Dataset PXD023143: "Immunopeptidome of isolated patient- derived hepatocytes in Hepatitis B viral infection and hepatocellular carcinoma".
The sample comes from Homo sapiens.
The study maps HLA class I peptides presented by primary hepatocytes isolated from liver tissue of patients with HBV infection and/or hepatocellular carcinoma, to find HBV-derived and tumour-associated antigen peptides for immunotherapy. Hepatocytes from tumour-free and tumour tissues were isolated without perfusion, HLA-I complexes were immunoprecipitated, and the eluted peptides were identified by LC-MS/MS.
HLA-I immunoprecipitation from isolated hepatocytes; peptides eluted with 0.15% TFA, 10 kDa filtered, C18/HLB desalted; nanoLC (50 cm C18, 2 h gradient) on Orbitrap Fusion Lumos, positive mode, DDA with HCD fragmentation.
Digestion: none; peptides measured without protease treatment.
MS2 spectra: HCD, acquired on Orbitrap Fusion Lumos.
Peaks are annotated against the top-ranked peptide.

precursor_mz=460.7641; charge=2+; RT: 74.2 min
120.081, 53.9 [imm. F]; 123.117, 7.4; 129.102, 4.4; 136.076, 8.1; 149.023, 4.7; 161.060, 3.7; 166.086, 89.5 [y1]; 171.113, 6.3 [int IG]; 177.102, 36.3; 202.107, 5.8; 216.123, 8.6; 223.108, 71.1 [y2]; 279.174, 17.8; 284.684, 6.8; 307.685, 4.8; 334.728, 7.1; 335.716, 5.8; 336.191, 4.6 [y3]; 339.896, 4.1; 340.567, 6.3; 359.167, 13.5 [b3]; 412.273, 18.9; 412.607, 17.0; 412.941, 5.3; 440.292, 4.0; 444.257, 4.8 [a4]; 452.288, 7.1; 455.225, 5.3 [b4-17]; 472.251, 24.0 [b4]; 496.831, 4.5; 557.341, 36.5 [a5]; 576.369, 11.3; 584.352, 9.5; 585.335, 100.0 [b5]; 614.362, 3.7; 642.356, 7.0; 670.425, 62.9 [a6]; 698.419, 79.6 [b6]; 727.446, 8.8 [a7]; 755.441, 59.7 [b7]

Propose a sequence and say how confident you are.
SDRLIIGF
How sure: 0.99
Other possibilities: none

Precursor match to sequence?
From the calculated m/z, 460.7636, an error of +1.0 ppm follows.